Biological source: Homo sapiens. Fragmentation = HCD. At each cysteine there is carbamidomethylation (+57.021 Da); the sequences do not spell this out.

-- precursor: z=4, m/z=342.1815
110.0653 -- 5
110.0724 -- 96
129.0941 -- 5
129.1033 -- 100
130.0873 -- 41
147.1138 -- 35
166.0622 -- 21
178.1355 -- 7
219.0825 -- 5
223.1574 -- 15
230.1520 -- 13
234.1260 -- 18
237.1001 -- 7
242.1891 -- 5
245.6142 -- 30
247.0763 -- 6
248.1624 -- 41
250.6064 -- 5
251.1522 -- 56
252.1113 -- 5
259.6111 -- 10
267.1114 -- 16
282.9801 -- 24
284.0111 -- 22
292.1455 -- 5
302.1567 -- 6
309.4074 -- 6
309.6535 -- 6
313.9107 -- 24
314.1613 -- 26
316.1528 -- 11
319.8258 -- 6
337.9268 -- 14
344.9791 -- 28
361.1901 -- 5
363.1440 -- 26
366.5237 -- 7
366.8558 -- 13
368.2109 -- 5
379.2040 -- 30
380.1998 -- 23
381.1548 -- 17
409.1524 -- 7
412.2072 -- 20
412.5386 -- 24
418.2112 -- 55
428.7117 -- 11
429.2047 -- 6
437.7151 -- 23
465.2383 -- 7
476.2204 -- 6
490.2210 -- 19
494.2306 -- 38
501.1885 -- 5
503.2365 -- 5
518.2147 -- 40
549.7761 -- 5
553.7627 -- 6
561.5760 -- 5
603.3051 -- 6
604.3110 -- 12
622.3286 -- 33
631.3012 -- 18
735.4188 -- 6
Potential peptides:
1. LHENHLKDMTK (confidence 0.99)
Theoretical neutral mass: 1364.6871 Da | Mass error: +7.2 ppm | Share of listed intensity explained: 66% | Cleavages seen: 8 of 10 | Taxon: Homo sapiens | Measured neutral mass: 1364.697 Da | Stretches of unproven order: N4-H5, K7-D8
What each peak is: 110.0724 (Imm-H), 129.1033 (y1-H2O), 130.0873 (y1-NH3), 147.1138 (y1), 219.0825 (internal DM-CO), 223.1574 (a2), 230.1520 (y2-H2O), 242.1891 (internal LK), 247.0763 (internal DM), 248.1624 (y2), 251.1522 (b2), 252.1113 (internal NH), 267.1114 (internal HE), 313.9107 (y10^4), 314.1613 (y10^4 13C), 316.1528 (b5^2), 337.9268 (prec-NH3^4), 361.1901 (y3-H2O), 363.1440 (internal HEN-H2O), 368.2109 (y6^2), 379.2040 (y3), 380.1998 (b3), 381.1548 (internal HEN), 418.2112 (y10^3), 476.2204 (y4-H2O), 518.2147 (internal HENH), 549.7761 (y9-NH3^2), 603.3051 (a5), 604.3110 (y5-H2O), 622.3286 (y5), 631.3012 (b5), 735.4188 (y6)